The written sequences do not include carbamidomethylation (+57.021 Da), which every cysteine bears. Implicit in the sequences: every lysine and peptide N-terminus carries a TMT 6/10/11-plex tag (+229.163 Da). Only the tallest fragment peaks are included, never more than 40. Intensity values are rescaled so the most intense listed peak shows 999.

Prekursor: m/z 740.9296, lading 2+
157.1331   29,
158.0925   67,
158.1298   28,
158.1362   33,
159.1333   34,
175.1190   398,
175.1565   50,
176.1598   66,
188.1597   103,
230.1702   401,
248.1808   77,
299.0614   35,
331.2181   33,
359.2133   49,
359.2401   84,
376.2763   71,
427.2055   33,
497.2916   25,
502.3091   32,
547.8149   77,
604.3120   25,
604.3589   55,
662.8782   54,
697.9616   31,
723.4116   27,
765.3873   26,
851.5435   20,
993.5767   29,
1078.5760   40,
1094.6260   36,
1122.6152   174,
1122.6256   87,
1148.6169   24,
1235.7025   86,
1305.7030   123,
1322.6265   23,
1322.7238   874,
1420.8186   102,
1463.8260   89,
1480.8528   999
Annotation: y1 +R 175.1190 | y3 +LA 359.2401 | y6 +YNE 765.3873 | b1 +E 359.2133 | b4 +KYN 993.5767 | b4^2 497.2916 | b5 +E 1122.6152 | b6 +L 1235.7025 | y1-NH3 158.0925 | a1 331.2181 | a3 851.5435 | a5 1094.6260 | precursor 1480.8528 | whole tag 230.1702
Peptide matches:
1. EKYNELAR | 0.98
Modified residues: only the fixed ones; Formula: C60[13C]8H111N15[15N]2O19; Theoretical neutral mass: 1479.8451 Da; Precursor mass error: -0.3 ppm; Bond coverage: 6 of 7; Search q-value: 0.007; Measured neutral mass: 1479.845 Da; Order taken from the database: Y3-N4

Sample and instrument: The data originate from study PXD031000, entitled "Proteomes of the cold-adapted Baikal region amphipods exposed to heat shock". Sample conditions: organism: Eulimnogammarus verrucosus; material: whole body; mixed conditions: heat shock (24.6 °C, 24 h), control 6 °C before and after exposition, pooled reference. The sample was digested using trypsin. Which instrument? Q Exactive. Fragment peaks have been charge-reduced to 1+ wherever their charge could be determined.